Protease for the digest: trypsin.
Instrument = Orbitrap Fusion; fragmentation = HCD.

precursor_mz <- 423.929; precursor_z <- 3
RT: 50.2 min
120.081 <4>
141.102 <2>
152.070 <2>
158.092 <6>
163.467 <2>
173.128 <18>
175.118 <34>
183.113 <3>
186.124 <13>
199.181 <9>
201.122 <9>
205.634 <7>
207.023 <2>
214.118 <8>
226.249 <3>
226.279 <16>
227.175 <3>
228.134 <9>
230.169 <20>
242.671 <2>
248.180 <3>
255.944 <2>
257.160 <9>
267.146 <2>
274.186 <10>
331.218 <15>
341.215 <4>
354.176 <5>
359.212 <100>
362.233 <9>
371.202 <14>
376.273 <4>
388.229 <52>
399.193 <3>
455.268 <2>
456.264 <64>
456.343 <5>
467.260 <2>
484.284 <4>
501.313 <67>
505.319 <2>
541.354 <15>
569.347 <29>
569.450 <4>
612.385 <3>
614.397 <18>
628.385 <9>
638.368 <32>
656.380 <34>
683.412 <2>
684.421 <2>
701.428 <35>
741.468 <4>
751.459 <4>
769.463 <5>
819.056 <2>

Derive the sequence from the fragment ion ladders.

Precursor at m/z 423.929 and 3+, hence neutral mass 1268.765 Da.

Here is the y series, read from the C-terminus and starting from water plus a proton (19.018):
y1 175.118: +156.100 = R
y2 274.186: +99.068 = V
y3 388.229: +114.043 = N
y4 501.313: +113.084 = L/I
y5 614.397: +113.084 = L/I
y6 701.428: +87.031 = S
Remaining mass between the last y ion and MH+: 568.34 = a gap (residues unknown)

In the b series, reading runs from the N-terminus and begins at a proton (1.007):
b1 359.212: +358.205 = E with the terminal +229.16
b2 456.264: +97.052 = P
b3 569.347: +113.083 = L/I
b4 656.380: +87.033 = S
b5 769.463: +113.083 = L/I

Result: [TMT6plex]-EPLSLINVR, 1268.766 Da (calculated). Caveat: nothing in these steps tells L from I.

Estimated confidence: near certain
Ions assigned: 158.092 y1-NH3+ | 173.128 int LS-CO | 175.118 y1+ | 183.113 int LS-H2O | 186.124 int NV-CO | 199.181 int LI-CO | 201.122 int LS | 214.118 int NV | 227.175 int LI | 228.134 int IN | 230.169 cleaved tag | 257.160 y2-NH3+ | 274.186 y2+ | 331.218 a1+ | 341.215 int LIN | 359.212 b1+ | 371.202 y3-NH3+ | 388.229 y3+ | 456.264 b2+ | 484.284 y4-NH3+ | 501.313 y4+ | 541.354 a3+ | 569.347 b3+ | 614.397 y5+ | 628.385 a4+ | 638.368 b4-H2O+ | 656.380 b4+ | 683.412 y6-H2O+ | 701.428 y6+ | 741.468 a5+ | 751.459 b5-H2O+ | 769.463 b5+